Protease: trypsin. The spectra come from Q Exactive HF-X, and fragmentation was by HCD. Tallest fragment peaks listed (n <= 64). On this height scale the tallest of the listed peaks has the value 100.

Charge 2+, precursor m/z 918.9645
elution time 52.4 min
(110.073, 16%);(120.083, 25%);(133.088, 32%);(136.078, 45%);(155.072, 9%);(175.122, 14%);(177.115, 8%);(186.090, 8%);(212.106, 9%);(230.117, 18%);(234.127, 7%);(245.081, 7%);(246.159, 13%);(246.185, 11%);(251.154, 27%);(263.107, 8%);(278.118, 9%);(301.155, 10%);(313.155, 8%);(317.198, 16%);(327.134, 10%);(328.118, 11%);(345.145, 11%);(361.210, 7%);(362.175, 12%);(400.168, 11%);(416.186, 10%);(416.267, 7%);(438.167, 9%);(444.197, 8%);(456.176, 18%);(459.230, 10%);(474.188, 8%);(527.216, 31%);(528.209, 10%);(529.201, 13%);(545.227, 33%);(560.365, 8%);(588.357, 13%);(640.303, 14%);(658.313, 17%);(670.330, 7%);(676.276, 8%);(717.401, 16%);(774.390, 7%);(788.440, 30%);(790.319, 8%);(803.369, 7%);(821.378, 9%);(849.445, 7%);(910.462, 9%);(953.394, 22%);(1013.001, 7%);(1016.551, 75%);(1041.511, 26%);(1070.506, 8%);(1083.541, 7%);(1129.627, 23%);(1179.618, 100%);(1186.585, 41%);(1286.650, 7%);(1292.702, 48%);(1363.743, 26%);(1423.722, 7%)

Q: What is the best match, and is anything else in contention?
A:
1. EDTQALYVEAETAVAAR	0.99

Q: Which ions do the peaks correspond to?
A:
136.078 → immonium Y
175.122 → y1
212.106 → TQ-18 internal
230.117 → TQ internal
245.081 → b2
246.159 → y2
301.155 → TQA internal
317.198 → y3
327.134 → DTQ-18 internal
328.118 → b3-18
345.145 → DTQ internal
416.186 → DTQA internal
416.267 → y4
456.176 → b4-18
474.188 → b4
527.216 → b5-18
545.227 → b5
588.357 → y6
640.303 → b6-18
658.313 → b6
717.401 → y7
788.440 → y8
803.369 → b7-18
821.378 → b7
1016.551 → y10
1179.618 → y11
1292.702 → y12
1363.743 → y13

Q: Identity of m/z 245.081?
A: The signal at m/z 245.081 is annotated b2: the first 2 residues (ED), charge 1+.